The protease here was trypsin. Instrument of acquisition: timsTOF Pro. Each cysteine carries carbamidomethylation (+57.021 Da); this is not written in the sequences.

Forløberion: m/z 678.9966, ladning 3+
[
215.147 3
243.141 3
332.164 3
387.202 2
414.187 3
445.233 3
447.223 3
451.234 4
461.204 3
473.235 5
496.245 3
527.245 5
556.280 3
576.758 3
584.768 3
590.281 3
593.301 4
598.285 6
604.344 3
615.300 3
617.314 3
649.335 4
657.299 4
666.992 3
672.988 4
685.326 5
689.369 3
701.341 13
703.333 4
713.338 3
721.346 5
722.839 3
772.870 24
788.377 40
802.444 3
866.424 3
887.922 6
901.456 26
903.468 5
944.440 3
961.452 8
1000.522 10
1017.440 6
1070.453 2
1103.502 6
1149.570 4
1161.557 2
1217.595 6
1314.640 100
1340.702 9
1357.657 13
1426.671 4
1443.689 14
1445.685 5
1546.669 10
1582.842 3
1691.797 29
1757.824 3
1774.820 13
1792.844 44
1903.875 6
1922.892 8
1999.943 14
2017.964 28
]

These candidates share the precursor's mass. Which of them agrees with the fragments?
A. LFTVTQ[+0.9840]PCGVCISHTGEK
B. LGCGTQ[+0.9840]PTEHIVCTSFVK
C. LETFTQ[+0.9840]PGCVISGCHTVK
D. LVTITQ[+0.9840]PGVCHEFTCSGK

C: LETFTQ[+0.9840]PGCVISGCHTVK. Compare the matched b and y ions: 3 for A, 2 for B, 13 for C and 1 for D.

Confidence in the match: 98%
Fragment assignments: y8^2 = 451.234; y16^3 = 598.285; prec-18^3 = 672.988; y6 = 701.341; b6-18 = 703.333; y13-18^2 = 713.338; b6 = 721.346; y14^2 = 772.870; y7 = 788.377; y16-18^2 = 887.922; y8 = 901.456; y17^2 = 961.452; y9 = 1000.522; b9-18 = 1017.440; y11 = 1217.595; y12 = 1314.640; y13-17 = 1426.671; y13 = 1443.689; y15 = 1691.797; y16-18 = 1774.820; y16 = 1792.844; y17-18 = 1903.875